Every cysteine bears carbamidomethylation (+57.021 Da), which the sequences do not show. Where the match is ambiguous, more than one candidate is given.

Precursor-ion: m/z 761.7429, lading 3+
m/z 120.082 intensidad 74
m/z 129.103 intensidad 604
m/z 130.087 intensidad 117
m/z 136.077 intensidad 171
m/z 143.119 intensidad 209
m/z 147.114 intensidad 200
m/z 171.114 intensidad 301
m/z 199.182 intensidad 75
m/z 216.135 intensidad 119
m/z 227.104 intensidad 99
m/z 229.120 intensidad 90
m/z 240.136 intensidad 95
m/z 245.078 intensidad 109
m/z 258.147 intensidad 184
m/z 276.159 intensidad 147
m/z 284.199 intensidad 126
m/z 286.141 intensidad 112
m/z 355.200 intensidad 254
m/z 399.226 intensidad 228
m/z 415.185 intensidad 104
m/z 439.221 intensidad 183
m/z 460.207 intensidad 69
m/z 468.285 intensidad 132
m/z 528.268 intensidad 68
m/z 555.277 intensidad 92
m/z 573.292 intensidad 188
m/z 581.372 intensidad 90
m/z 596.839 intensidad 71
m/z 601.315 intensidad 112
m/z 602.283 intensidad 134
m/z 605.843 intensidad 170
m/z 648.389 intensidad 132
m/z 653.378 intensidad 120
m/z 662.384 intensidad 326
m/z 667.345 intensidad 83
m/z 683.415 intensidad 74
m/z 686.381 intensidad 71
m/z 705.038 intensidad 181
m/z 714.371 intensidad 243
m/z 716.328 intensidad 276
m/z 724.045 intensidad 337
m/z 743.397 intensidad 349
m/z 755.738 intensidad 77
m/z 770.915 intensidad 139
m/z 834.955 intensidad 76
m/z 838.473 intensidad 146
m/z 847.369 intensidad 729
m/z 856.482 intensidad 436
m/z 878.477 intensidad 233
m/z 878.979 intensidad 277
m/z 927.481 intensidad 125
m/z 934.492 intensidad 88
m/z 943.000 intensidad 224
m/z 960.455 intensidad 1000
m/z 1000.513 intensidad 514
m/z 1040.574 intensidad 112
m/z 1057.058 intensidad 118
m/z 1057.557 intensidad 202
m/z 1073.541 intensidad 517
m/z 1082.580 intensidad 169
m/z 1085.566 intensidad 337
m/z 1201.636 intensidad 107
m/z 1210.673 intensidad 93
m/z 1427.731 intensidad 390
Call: LGLDESKLPEKIIMNYYEK (prob. 0.99)
PTMs: none
Molecular formula: C104H167N23O32S
Calculated mass: 2282.1868 Da
Share of listed intensity explained: 91%
Backbone bonds with an ion: 17 of 18
Protein match: Probable methyltransferase-like protein 25 (METTL25, Q8N6Q8)
Residues: 518-536
Protein's organism: Homo sapiens
Order taken from the database: P9-E10
Peak assignments:
m/z 120.082 intensidad 74 [unknown]
m/z 129.103 intensidad 604 [y1-H2O]
m/z 130.087 intensidad 117 [y1-NH3]
m/z 136.077 intensidad 171 [Y immonium]
m/z 143.119 intensidad 209 [a2]
m/z 147.114 intensidad 200 [y1]
m/z 171.114 intensidad 301 [b2]
m/z 199.182 intensidad 75 [unknown]
m/z 216.135 intensidad 119 [SK internal]
m/z 227.104 intensidad 99 [PE internal]
m/z 229.120 intensidad 90 [LD internal]
m/z 240.136 intensidad 95 [unknown]
m/z 245.078 intensidad 109 [DE internal]
m/z 258.147 intensidad 184 [y2-H2O]
m/z 276.159 intensidad 147 [y2]
m/z 284.199 intensidad 126 [b3]
m/z 286.141 intensidad 112 [GLD internal]
m/z 355.200 intensidad 254 [PEK internal]
m/z 399.226 intensidad 228 [b4]
m/z 415.185 intensidad 104 [y6-H2O²⁺]
m/z 439.221 intensidad 183 [y3]
m/z 460.207 intensidad 69 [DESK internal]
m/z 468.285 intensidad 132 [KLPE internal]
m/z 528.268 intensidad 68 [b5]
m/z 555.277 intensidad 92 [unknown]
m/z 573.292 intensidad 188 [unknown]
m/z 581.372 intensidad 90 [PEKII internal]
m/z 596.839 intensidad 71 [b11-H2O²⁺]
m/z 601.315 intensidad 112 [unknown]
m/z 602.283 intensidad 134 [y4]
m/z 605.843 intensidad 170 [b11²⁺]
m/z 648.389 intensidad 132 [unknown]
m/z 653.378 intensidad 120 [b12-H2O²⁺]
m/z 662.384 intensidad 326 [b12²⁺]
m/z 667.345 intensidad 83 [y16³⁺]
m/z 683.415 intensidad 74 [unknown]
m/z 686.381 intensidad 71 [unknown]
m/z 705.038 intensidad 181 [y17³⁺]
m/z 714.371 intensidad 243 [y11²⁺]
m/z 716.328 intensidad 276 [y5]
m/z 724.045 intensidad 337 [y18³⁺]
m/z 743.397 intensidad 349 [b7]
m/z 755.738 intensidad 77 [prec-H2O³⁺]
m/z 770.915 intensidad 139 [y12²⁺]
m/z 834.955 intensidad 76 [y13²⁺]
m/z 838.473 intensidad 146 [b8-H2O]
m/z 847.369 intensidad 729 [y6]
m/z 856.482 intensidad 436 [b8]
m/z 878.477 intensidad 233 [y14²⁺]
m/z 878.979 intensidad 277 [y14²⁺+i]
m/z 927.481 intensidad 125 [unknown]
m/z 934.492 intensidad 88 [y15-NH3²⁺]
m/z 943.000 intensidad 224 [y15²⁺]
m/z 960.455 intensidad 1000 [y7]
m/z 1000.513 intensidad 514 [y16²⁺]
m/z 1040.574 intensidad 112 [unknown]
m/z 1057.058 intensidad 118 [y17²⁺]
m/z 1057.557 intensidad 202 [y17²⁺+i]
m/z 1073.541 intensidad 517 [y8]
m/z 1082.580 intensidad 169 [b10]
m/z 1085.566 intensidad 337 [y18²⁺]
m/z 1201.636 intensidad 107 [y9]
m/z 1210.673 intensidad 93 [b11]
m/z 1427.731 intensidad 390 [y11]

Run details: Sample species: Homo sapiens. Digest: trypsin. The technique used to fragment the peptides was HCD.